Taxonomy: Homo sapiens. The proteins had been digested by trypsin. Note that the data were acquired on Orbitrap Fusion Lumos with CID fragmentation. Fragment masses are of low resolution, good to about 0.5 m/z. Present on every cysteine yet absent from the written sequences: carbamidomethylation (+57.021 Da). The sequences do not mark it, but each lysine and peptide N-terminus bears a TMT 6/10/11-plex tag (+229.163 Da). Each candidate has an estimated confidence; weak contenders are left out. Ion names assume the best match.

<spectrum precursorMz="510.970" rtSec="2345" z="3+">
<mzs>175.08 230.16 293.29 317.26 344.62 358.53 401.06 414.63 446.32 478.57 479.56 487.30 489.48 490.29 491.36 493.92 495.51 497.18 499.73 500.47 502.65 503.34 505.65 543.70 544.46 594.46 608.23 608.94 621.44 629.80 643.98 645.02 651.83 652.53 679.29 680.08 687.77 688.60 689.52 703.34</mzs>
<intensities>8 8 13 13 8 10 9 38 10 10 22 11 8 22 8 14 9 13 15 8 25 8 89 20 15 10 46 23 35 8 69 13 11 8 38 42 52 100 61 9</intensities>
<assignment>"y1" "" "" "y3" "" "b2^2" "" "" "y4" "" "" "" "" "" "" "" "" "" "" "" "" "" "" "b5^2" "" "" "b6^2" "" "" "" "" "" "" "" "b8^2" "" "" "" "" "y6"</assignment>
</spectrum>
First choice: KQLQEEAAR
Conf.: very likely
Lower-ranked matches: n/a
Theoretical neutral mass: 1529.8931 Da | Share of listed intensity explained: 16% | Bonds covered: 5 of 8 | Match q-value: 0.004 | Taxon: Homo sapiens | Measured neutral mass: 1529.888 Da | Residues the ladder does not order: K1-Q2, Q4-E5